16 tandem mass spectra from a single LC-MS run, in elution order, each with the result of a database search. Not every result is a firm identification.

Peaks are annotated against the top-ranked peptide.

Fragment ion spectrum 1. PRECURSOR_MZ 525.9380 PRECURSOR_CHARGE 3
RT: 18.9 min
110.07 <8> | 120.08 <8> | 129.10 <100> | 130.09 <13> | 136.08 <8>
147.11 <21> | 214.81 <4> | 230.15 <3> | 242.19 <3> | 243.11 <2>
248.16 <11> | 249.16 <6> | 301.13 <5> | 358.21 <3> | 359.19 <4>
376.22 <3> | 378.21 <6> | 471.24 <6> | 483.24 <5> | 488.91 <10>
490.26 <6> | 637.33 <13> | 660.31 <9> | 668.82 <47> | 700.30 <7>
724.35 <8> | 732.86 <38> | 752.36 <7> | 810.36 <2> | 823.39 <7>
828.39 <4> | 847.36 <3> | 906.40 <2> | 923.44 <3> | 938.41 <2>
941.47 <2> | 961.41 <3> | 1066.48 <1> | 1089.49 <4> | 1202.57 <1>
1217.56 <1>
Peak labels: none
Matches: unassigned

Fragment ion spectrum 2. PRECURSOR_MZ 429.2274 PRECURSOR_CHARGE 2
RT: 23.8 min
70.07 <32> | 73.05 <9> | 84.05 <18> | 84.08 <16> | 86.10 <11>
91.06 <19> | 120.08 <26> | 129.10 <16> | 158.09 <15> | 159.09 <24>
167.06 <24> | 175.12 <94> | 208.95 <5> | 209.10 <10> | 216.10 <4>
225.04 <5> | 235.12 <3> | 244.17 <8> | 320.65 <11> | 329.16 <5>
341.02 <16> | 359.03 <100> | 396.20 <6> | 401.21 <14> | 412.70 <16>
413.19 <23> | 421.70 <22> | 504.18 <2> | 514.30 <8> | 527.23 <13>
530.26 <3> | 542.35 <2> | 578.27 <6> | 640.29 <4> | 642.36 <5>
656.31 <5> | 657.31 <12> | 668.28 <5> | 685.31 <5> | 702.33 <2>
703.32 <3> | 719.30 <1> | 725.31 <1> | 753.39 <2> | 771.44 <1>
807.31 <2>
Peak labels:
| m/z | ion |
|---|---|
| 175.12 | y1 |
| 401.21 | y3 |
| 514.30 | y4 |
| 642.36 | y5 |
| 216.10 | b2 |
| 158.09 | y1-NH3 |
| 70.07 | imm(P) |
| 84.05 | imm(E-H2O) |
| 86.10 | imm(L/I) |
Matches:
* NTQLPER (toss-up, 45%)
* another sequence or form (toss-up, 55%)

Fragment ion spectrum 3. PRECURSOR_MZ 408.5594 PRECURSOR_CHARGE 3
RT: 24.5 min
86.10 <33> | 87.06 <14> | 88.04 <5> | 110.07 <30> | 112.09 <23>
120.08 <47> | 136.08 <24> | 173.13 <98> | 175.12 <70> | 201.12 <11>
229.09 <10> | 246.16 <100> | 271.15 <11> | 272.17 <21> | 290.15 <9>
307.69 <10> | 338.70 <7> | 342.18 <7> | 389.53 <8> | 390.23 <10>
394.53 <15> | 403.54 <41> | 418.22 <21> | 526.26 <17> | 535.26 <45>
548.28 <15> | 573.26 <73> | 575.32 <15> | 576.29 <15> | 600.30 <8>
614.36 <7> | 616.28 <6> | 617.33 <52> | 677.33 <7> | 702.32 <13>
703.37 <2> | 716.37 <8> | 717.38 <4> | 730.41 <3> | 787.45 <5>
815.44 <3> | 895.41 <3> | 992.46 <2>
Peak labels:
| m/z | ion |
|---|---|
| 175.12 | y1 |
| 272.17 | y2 |
| 338.70 | y6(2+) |
| 548.28 | b4 |
| 716.37 | b6 |
| 815.44 | b7 |
| 787.45 | a7 |
| 86.10 | imm(L/I) |
| 88.04 | imm(D) |
| 110.07 | imm(H) |
| 112.09 | imm(R-NH3) |
| 136.08 | imm(Y) |
Matches:
* YLRDPAVHPR (likely, 75%)
* another sequence or form (long shot, 25%)

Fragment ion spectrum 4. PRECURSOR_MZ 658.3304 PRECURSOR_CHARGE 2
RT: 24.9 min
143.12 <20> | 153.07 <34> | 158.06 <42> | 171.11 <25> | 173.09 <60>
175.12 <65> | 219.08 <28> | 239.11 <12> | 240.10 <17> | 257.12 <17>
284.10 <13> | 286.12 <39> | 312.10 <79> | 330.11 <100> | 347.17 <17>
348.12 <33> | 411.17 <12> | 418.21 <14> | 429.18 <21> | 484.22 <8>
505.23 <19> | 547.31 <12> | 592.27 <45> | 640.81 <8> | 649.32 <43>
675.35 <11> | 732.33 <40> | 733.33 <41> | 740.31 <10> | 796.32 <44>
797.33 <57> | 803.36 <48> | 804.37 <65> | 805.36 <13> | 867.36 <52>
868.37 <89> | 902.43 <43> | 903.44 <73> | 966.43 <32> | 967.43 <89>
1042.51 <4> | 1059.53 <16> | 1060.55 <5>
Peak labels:
| m/z | ion |
|---|---|
| 175.12 | y1 |
| 547.31 | y4 |
| 675.35 | y5 |
| 1059.53 | y8 |
| 257.12 | b2 |
| 1042.51 | y8-NH3 |
| 239.11 | b2-H2O |
| 240.10 | b2-NH3 |
| 649.32 | precursor-H2O(2+) |
Matches:
* QQQQQQQMLR (likely, 75%)
* another sequence or form (long shot, 25%)

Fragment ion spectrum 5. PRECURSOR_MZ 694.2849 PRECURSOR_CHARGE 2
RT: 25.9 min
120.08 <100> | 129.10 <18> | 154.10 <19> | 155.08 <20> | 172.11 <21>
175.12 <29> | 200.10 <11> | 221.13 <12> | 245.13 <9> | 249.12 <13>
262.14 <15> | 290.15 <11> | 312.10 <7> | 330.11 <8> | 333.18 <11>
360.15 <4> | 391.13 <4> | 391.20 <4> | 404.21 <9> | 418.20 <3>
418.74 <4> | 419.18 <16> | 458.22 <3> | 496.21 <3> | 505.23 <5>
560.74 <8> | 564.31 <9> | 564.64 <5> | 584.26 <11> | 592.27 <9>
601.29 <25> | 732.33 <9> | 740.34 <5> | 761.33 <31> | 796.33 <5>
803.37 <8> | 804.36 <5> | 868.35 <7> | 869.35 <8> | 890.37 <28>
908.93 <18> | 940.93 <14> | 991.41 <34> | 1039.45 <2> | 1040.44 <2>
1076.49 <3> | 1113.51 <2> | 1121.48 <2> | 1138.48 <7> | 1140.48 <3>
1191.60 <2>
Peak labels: none
Matches: unidentified

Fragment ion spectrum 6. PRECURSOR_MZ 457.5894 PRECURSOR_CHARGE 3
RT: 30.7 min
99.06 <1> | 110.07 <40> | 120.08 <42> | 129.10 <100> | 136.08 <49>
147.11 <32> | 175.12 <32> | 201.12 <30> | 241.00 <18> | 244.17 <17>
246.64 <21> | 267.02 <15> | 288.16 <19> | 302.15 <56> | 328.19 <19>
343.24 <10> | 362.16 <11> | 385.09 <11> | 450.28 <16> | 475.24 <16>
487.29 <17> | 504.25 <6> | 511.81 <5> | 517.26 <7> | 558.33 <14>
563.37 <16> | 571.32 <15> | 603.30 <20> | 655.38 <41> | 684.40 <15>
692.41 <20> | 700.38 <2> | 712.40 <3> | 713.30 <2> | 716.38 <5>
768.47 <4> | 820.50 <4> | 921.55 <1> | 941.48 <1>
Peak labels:
| m/z | ion |
|---|---|
| 147.11 | y1 |
| 487.29 | y5 |
| 558.33 | y6 |
| 655.38 | y7 |
| 328.19 | y7(2+) |
| 768.47 | y8 |
| 362.16 | b3 |
| 475.24 | b4 |
| 603.30 | b5 |
| 302.15 | b5(2+) |
| 716.38 | b6 |
| 129.10 | y1-H2O |
| 110.07 | imm(H) |
Matches:
* HSHLQLPAGPVSK (near certain, 99%)
Precursor error: -0.2 ppm
Bonds covered: 7 of 12
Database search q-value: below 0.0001
Organism: Mus musculus
Probable second peptide in the scan: M(ox)LDHEYTTKEIFRK, charge 4, m/z 457.48; its peaks: y3 450.28, y4 563.37, y5 692.41, y6 820.50, y7 921.55

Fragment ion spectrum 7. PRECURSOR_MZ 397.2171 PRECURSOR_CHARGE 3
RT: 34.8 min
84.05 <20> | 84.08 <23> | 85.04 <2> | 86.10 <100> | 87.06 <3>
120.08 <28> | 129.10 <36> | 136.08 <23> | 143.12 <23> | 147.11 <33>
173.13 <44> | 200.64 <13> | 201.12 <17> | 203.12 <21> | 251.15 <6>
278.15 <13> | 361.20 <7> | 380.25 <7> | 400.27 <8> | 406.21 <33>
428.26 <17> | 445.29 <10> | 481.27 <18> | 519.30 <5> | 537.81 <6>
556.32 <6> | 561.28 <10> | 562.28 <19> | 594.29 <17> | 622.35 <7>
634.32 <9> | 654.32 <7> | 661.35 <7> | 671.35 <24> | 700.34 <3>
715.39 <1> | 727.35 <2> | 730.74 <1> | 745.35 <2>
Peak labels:
| m/z | ion |
|---|---|
| 147.11 | y1 |
| 278.15 | y2 |
| 406.21 | y4 |
| 519.30 | y5 |
| 634.32 | y6 |
| 428.26 | b4 |
| 556.32 | b5 |
| 671.35 | b6 |
| 129.10 | y1-H2O |
| 745.35 | y7-NH3 |
| 654.32 | b6-NH3 |
| 400.27 | a4 |
| 84.05 | imm(Q-NH3) |
| 84.08 | imm(K-NH3) |
| 86.10 | imm(L/I) |
Matches:
* TRGLQDLGAMK (near certain, 99%)
Precursor error: +0.8 ppm
Bonds covered: 6 of 10
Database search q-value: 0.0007
Organism: Mus musculus

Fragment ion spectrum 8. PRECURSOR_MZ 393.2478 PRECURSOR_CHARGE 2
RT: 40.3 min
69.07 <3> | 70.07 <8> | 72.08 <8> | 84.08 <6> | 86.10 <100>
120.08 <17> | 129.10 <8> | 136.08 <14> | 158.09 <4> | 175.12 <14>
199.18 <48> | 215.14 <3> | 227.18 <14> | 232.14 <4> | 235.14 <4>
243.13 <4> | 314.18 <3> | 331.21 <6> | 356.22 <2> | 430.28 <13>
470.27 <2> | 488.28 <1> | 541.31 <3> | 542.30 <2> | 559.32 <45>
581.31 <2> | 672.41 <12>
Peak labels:
| m/z | ion |
|---|---|
| 175.12 | y1 |
| 232.14 | y2 |
| 331.21 | y3 |
| 430.28 | y4 |
| 559.32 | y5 |
| 672.41 | y6 |
| 227.18 | b2 |
| 356.22 | b3 |
| 158.09 | y1-NH3 |
| 314.18 | y3-NH3 |
| 541.31 | y5-H2O |
| 199.18 | a2 |
| 215.14 | internal LE-CO |
| 243.13 | internal LE |
| 72.08 | imm(V) |
| 86.10 | imm(L/I) |
Matches:
* ILEVVGR (near certain, 99%)
Precursor error: +0.5 ppm
Bonds covered: 6 of 6
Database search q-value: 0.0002
Organism: Mus musculus

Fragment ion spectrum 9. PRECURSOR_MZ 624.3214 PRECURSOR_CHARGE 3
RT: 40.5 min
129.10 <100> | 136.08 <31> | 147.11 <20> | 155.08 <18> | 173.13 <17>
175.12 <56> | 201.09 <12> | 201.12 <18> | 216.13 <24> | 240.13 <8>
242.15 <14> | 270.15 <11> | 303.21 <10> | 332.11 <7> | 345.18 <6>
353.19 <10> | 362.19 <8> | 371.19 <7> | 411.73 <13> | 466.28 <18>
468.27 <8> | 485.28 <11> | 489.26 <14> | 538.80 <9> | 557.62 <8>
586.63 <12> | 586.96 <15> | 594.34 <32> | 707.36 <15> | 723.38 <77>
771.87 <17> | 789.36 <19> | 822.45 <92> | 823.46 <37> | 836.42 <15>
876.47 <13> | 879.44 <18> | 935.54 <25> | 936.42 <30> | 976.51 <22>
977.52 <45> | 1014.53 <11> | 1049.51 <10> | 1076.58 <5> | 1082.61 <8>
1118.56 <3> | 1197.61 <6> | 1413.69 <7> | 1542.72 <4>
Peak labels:
| m/z | ion |
|---|---|
| 175.12 | y1 |
| 303.21 | y2 |
| 466.28 | y3 |
| 594.34 | y4 |
| 723.38 | y5 |
| 362.19 | y5(2+) |
| 822.45 | y6 |
| 411.73 | y6(2+) |
| 935.54 | y7 |
| 468.27 | y7(2+) |
| 1082.61 | y8 |
| 1197.61 | y9 |
| 1413.69 | y11 |
| 707.36 | y11(2+) |
| 1542.72 | y12 |
| 771.87 | y12(2+) |
| 557.62 | y13(3+) |
| 879.44 | y14(2+) |
| 586.63 | y14(3+) |
| 201.12 | b2 |
| 789.36 | b7 |
| 936.42 | b8 |
| 1049.51 | b9 |
| 353.19 | y5-H2O(2+) |
| 173.13 | a2 |
| 216.13 | internal SK |
| 332.11 | internal SED |
| 345.18 | internal SKE |
| 136.08 | imm(Y) |
| 586.96 | y14(3+)+i |
Matches:
* ISKESEDFIVEQYKR (near certain, 99%)
Precursor error: -2.6 ppm
Bonds covered: 13 of 14
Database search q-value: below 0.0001
Organism: Mus musculus

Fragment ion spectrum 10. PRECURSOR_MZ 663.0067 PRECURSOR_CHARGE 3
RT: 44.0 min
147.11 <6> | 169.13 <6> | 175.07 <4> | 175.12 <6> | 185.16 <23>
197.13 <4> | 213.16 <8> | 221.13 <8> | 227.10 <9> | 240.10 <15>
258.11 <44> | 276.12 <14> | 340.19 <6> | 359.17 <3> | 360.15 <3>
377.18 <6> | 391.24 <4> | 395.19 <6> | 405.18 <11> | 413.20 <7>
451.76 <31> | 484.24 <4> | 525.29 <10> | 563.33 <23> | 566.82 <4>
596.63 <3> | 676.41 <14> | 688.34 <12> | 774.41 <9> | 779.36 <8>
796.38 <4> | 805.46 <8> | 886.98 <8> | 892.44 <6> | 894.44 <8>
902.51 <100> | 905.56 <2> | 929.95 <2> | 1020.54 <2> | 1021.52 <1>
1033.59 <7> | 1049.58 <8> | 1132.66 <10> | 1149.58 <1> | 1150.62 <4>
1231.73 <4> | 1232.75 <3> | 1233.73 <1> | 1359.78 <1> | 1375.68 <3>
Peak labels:
| m/z | ion |
|---|---|
| 147.11 | y1 |
| 779.36 | y7 |
| 892.44 | y8 |
| 1020.54 | y9 |
| 1149.58 | y10 |
| 1375.68 | y12 |
| 688.34 | y12(2+) |
| 796.38 | y14(2+) |
| 894.44 | y16(2+) |
| 596.63 | y16(3+) |
| 929.95 | y17(2+) |
| 484.24 | b9(2+) |
Matches:
* KAPVTDPEEKLGMDDLTK (very likely, 90%)
Precursor error: +0.2 ppm
Bonds covered: 9 of 17
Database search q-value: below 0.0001
Organism: Mus musculus
Probable second peptide in the scan: SSTFPELPYRK, charge 2, m/z 662.85; its peaks: b2 175.07, b3 276.12, y4 563.33, y5 676.41, y6 805.46, y7 902.51, y8 1049.58, y9 1150.62

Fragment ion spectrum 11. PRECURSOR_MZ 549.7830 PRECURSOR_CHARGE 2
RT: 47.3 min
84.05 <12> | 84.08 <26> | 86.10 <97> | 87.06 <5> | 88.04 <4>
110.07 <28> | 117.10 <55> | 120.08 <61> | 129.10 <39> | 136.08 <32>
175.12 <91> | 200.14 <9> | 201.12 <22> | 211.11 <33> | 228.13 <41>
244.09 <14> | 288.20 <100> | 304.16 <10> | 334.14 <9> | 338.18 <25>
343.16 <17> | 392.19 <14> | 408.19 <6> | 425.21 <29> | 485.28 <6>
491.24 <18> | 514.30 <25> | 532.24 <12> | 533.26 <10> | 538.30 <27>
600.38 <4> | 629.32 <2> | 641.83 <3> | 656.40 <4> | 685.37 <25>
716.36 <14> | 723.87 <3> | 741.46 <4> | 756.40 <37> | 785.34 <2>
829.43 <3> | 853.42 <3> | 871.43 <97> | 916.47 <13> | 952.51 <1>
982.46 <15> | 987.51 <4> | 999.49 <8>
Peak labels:
| m/z | ion |
|---|---|
| 175.12 | y1 |
| 338.18 | y2 |
| 425.21 | y3 |
| 538.30 | y4 |
| 685.37 | y5 |
| 756.40 | y6 |
| 871.43 | y7 |
| 999.49 | y8 |
| 228.13 | b2 |
| 343.16 | b3 |
| 408.19 | y3-NH3 |
| 853.42 | y7-H2O |
| 982.46 | y8-NH3 |
| 491.24 | y8-H2O(2+) |
| 211.11 | b2-NH3 |
| 200.14 | a2 |
| 201.12 | internal IS |
| 244.09 | internal QD |
| 334.14 | internal DAF |
| 84.05 | imm(Q-NH3) |
| 86.10 | imm(L/I) |
| 88.04 | imm(D) |
| 120.08 | imm(F) |
| 136.08 | imm(Y) |
Matches:
* VQDAFISYR (near certain, 99%)
Precursor error: +0.8 ppm
Bonds covered: 8 of 8
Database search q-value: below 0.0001
Organism: Mus musculus

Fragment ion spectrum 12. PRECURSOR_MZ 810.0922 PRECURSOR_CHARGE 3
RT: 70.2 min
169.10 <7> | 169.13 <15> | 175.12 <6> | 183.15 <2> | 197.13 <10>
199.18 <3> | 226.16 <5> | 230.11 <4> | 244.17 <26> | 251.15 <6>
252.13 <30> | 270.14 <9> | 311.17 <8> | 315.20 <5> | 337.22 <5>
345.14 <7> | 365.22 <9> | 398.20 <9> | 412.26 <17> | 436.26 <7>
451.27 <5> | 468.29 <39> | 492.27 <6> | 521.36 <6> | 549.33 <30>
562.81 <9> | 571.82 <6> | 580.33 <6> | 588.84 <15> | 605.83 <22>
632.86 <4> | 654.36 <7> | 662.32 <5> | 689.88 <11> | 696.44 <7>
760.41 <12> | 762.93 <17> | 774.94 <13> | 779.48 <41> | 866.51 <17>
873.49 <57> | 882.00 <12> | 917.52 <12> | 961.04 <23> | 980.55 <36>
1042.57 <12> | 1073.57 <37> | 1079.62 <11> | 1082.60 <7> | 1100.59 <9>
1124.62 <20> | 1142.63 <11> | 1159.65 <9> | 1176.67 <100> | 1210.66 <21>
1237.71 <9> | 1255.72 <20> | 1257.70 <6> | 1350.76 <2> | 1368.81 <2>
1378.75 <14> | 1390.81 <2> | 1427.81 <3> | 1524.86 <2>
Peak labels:
| m/z | ion |
|---|---|
| 175.12 | y1 |
| 696.44 | y6 |
| 774.94 | y15(2+) |
| 882.00 | y17(2+) |
| 917.52 | y18(2+) |
| 961.04 | y19(2+) |
| 1042.57 | y20(2+) |
| 230.11 | b3 |
| 345.14 | b4 |
| 873.49 | y17-NH3(2+) |
Matches:
* TGADYSATLPRPAMGGSVPTLPLR (very likely, 90%)
Precursor error: -1.3 ppm
Bonds covered: 8 of 23
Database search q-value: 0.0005
Organism: Mus musculus

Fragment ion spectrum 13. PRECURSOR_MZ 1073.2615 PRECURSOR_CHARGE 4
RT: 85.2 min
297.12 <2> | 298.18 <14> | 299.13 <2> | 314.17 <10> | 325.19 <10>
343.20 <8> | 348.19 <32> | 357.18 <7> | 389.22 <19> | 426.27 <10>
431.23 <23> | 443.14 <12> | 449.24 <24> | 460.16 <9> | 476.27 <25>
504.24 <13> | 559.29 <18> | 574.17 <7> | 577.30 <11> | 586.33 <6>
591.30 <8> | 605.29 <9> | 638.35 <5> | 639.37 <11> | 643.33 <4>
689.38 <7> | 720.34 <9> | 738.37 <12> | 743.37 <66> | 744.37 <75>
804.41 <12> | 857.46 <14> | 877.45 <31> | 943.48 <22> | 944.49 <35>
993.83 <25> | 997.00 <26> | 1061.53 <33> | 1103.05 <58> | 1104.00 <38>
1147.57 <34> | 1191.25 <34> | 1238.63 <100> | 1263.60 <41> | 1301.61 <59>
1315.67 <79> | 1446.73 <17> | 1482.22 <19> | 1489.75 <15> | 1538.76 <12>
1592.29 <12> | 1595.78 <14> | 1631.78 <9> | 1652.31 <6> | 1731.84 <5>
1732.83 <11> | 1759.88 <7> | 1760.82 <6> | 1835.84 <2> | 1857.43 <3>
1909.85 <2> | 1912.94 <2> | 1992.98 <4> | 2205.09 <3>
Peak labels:
| m/z | ion |
|---|---|
| 476.27 | y4 |
| 591.30 | y5 |
| 738.37 | y6 |
| 1992.98 | y17 |
| 997.00 | y17(2+) |
| 2205.09 | y19 |
| 1103.05 | y19(2+) |
| 1315.67 | y23(2+) |
| 877.45 | y23(3+) |
| 1489.75 | y27(2+) |
| 1061.53 | y29(3+) |
| 389.22 | b3 |
| 504.24 | b4 |
| 605.29 | b5 |
| 577.30 | a5 |
| 298.18 | internal PIS |
| 357.18 | internal LQD |
| 426.27 | internal PISK |
| 638.35 | internal PISKPD |
Matches:
* FLQDTDMEQGFSGGFPISKPDGISEREQDLQVFDLESK (very likely, 90%)
Precursor error: +1.4 ppm
Bonds covered: 11 of 37
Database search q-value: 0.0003

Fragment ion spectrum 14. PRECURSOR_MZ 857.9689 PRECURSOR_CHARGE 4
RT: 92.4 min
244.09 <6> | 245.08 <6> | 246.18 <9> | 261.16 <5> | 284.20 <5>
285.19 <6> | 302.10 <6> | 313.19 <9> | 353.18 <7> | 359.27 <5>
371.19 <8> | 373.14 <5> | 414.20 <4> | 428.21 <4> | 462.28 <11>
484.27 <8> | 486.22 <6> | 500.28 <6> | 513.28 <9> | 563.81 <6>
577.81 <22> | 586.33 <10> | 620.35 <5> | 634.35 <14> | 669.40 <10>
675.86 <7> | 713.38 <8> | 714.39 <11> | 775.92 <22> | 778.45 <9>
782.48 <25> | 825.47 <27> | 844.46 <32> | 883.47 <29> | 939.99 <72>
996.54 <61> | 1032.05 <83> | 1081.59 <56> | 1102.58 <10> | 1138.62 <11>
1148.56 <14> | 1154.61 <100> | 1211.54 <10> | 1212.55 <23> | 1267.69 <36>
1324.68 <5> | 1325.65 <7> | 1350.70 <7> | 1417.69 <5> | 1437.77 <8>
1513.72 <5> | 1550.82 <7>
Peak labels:
| m/z | ion |
|---|---|
| 246.18 | y2 |
| 359.27 | y3 |
| 462.28 | y4 |
| 675.86 | y12(2+) |
| 1550.82 | y14 |
| 775.92 | y14(2+) |
| 939.99 | y17(2+) |
| 996.54 | y18(2+) |
| 1032.05 | y19(2+) |
| 1081.59 | y20(2+) |
| 313.19 | b4 |
| 428.21 | b5 |
| 669.40 | b7 |
| 782.48 | b8 |
| 513.28 | b11(2+) |
| 1154.61 | b12 |
| 577.81 | b12(2+) |
| 1267.69 | b13 |
| 634.35 | b13(2+) |
| 285.19 | a4 |
| 244.09 | internal AGD |
| 245.08 | internal DE |
| 284.20 | internal IVA |
| 302.10 | internal GDE |
| 373.14 | internal AGDE |
| 414.20 | internal AIND |
Matches:
* AAAVDKLLAGDEIVAINDVSLSGFRQEAICLVK (near certain, 99%)
Precursor error: +2.3 ppm
Bonds covered: 15 of 32
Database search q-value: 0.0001
Organism: Mus musculus

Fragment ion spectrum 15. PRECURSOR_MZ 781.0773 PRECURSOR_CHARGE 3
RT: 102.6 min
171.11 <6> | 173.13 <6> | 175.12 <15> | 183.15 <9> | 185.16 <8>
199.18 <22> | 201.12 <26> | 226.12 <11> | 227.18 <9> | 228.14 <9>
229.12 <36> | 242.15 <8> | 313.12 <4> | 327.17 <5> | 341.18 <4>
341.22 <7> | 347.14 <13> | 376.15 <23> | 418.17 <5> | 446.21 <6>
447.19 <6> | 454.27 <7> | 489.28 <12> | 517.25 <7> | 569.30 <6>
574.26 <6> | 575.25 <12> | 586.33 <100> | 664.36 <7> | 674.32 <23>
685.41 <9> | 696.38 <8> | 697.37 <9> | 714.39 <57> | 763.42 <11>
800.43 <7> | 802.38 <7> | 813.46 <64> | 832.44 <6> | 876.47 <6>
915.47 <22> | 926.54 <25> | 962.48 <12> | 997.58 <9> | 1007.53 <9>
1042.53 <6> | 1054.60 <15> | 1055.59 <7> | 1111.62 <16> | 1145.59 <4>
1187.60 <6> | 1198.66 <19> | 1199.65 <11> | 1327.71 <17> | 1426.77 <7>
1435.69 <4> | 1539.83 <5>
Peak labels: none
Matches: unidentified

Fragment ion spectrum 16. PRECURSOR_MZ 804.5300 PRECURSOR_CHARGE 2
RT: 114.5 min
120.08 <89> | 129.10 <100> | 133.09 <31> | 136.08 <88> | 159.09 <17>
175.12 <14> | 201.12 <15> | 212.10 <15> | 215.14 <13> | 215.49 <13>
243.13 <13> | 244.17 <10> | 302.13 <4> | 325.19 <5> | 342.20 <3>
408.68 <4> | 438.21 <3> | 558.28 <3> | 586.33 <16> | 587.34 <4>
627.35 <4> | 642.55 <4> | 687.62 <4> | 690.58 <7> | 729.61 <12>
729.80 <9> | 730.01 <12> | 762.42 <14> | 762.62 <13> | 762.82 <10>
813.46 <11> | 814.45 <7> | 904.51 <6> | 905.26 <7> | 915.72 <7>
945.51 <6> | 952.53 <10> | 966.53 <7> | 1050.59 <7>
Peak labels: none
Matches: no confident match

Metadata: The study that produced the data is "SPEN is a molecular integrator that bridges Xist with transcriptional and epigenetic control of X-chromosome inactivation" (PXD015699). Taxonomy: Mus musculus. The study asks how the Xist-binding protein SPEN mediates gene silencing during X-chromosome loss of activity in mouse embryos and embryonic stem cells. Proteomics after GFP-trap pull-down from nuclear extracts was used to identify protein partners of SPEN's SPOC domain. Experimental condition: material: nuclear extract; extract: GFP-trap immunoprecipitate. The digesting enzyme was trypsin. Instrument: Q Exactive HF-X, HCD.